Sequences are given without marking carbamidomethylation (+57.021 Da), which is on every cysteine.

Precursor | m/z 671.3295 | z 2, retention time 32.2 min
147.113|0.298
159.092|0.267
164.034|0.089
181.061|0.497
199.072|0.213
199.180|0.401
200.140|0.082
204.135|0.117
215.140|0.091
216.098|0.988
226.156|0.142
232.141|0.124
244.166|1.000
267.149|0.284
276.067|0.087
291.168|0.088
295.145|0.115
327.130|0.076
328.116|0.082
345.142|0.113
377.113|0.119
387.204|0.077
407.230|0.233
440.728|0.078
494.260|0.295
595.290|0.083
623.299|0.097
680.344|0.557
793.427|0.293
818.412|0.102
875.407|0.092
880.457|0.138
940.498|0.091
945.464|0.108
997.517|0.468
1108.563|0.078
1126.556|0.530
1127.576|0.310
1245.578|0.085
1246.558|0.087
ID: SQEGFIWSYPK
Confidence in the match: 99%
Modifications: none; Matched intensity: 63%; Bond coverage: 9 of 10; Measured neutral mass: 1340.644 Da; Stretches of unproven order: S1-Q2
Peak assignments:
  147.113 y1
  159.092 immonium W
  199.072 b2-NH3
  216.098 b2
  226.156 y2-H2O
  244.166 y2
  327.130 b3-H2O
  328.116 b3-NH3
  345.142 b3
  387.204 internal IWS
  407.230 y3
  494.260 y4
  680.344 y5
  793.427 y6
  940.498 y7
  997.517 y8
  1126.556 y9

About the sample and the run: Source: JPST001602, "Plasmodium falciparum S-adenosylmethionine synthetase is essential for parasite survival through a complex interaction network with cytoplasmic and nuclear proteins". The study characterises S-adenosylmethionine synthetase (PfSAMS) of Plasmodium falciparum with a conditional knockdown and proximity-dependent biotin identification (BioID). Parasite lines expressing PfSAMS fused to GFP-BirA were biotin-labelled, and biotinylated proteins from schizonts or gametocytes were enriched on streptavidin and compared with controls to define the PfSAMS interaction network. Recorded for this sample: organism: Plasmodium falciparum; strain: NF54; extract: streptavidin pull-down of biotinylated proteins; method: nanoLC-MS/MS Orbitrap Exploris 480 DDA positive mode. Proteins were proteolysed with trypsin. Precursors were fragmented using HCD.